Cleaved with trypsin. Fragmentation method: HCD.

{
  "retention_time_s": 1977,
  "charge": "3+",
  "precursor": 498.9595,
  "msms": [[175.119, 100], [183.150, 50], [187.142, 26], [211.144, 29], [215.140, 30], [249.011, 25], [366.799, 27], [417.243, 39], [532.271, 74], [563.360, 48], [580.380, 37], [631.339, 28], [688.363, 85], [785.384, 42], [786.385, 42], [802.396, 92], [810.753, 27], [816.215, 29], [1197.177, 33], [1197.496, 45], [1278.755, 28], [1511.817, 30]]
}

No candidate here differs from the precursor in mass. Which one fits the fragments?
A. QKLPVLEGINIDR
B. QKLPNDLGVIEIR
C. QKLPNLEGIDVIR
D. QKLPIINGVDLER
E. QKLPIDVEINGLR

Candidate D.

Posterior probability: 0.99
Peak annotations: y1 (175.119); internal-LP-28 (183.150); internal-LP (211.144); y3 (417.243); y4 (532.271); b5-17 (563.360); b5 (580.380); y5 (631.339); y6 (688.363); y7-17 (785.384); y7-17 M+1 (786.385); y7 (802.396)